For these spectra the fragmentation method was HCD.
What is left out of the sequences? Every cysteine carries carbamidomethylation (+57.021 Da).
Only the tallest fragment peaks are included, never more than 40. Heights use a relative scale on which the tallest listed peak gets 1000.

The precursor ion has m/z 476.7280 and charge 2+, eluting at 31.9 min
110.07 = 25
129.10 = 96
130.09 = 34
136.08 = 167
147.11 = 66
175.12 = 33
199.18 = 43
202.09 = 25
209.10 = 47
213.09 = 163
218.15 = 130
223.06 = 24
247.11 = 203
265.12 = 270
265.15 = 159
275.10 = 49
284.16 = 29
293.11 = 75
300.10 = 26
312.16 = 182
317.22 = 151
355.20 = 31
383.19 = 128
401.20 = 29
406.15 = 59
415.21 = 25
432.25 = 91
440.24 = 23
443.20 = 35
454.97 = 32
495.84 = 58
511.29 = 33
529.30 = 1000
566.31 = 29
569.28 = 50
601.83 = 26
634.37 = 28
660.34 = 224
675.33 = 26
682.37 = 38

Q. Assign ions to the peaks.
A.
y_5 529.30
a_2 265.12
y_6 660.34
internal PDV 312.16
imm Y 136.08
internal PD 213.09
y_5 2+ 265.15
y_3 317.22
y_2 218.15
internal PDVA 383.19
y_1-H2O 129.10
y_4 432.25
b_2 293.11
y_1 147.11
b_3-H2O 406.15
b_2-H2O 275.10
internal MPDV 443.20
y_1-NH3 130.09
y_5-H2O 511.29

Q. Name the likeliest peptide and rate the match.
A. EYMPDVAK
Confidence: confident
Also possible: none close